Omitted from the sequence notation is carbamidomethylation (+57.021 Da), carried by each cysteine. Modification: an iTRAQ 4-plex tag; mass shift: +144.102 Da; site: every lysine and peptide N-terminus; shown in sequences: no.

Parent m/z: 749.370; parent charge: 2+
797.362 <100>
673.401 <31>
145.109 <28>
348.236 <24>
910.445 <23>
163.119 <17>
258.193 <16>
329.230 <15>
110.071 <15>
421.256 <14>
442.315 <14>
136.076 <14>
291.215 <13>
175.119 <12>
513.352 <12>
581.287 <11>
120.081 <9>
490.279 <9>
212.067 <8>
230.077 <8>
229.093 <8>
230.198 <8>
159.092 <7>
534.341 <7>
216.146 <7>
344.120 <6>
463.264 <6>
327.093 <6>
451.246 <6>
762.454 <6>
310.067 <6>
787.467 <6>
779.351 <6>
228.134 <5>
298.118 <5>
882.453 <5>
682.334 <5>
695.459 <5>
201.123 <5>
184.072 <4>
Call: IYCTDLLNNDL
How sure: near certain, 99%
Not ruled out: none found
Calculated monoisotopic mass: 1496.7303 Da
Matched intensity: 46%
Bonds covered: 6 of 10
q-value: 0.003
Source protein: Sperm acrosome membrane-associated protein 3 (Spaca3, Q9D9X8)
Position in protein: 170-180
Cleavage: one end was not made by the enzyme
Order taken from the database: L7-L11
Peak identities:
797.362,b5
145.109,intact tag
910.445,b6
258.193,b1
421.256,b2
136.076,imm. Y
581.287,b3
230.198,a1
344.120,NND internal
779.351,b5-H2O
882.453,a6
682.334,b4

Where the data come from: Sample origin: Mus musculus. Sample conditions: material: sperm; itraq mix: Cmtm4 knockout and wild type. Digest: trypsin. The instrument was Q Exactive.